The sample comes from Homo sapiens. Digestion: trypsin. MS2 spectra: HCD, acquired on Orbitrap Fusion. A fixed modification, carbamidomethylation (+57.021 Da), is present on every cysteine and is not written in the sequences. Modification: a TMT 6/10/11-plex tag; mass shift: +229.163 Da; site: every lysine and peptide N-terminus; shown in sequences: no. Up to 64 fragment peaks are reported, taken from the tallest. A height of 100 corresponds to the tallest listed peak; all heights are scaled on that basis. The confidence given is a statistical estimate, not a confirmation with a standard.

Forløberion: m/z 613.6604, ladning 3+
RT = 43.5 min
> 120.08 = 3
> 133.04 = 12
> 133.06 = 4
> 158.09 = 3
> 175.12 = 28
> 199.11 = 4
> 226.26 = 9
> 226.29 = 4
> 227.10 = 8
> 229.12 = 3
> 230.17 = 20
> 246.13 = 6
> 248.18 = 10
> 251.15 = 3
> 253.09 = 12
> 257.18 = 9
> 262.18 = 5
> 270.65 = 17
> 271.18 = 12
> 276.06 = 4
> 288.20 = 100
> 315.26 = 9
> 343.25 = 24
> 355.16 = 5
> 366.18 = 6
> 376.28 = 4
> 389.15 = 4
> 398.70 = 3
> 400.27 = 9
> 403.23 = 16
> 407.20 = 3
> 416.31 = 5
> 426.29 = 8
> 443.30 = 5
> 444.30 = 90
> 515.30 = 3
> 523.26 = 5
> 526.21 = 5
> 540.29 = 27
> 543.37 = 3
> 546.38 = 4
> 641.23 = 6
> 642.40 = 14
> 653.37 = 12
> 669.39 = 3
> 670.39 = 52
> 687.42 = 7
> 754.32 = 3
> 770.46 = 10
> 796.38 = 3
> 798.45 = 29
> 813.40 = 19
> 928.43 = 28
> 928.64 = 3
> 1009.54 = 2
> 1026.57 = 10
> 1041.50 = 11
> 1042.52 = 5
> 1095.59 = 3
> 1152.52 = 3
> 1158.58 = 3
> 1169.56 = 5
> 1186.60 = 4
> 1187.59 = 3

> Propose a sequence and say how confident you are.
LTPEQLDCIHDIR
Estimated probability: 99%

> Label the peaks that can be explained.
133.04 is imm(C(cam)), 158.09 is y1-NH3, 175.12 is y1, 199.11 is int TP, 227.10 is int PE, 229.12 is int LD, 230.17 is intact tag, 251.15 is int IH, 253.09 is int HD, 270.65 is y4^2+, 271.18 is y2-NH3, 276.06 is int DC, 288.20 is y2, 315.26 is a1, 343.25 is b1, 355.16 is int PEQ, 366.18 is int IHD, 389.15 is int LDC, 403.23 is y3, 407.20 is y6^2+, 416.31 is a2, 426.29 is b2-H2O, 444.30 is b2, 523.26 is y4-NH3, 526.21 is int DCIH, 540.29 is y4, 642.40 is a4, 653.37 is y5, 670.39 is b4, 770.46 is a5, 796.38 is y6-NH3, 798.45 is b5, 813.40 is y6, 928.43 is y7, 1009.54 is b7-NH3, 1026.57 is b7, 1041.50 is y8, 1169.56 is y9, 1186.60 is b8

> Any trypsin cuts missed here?
Count: 0.

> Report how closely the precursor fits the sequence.
The calculated value is m/z 613.6593, and the resulting error is +1.9 ppm.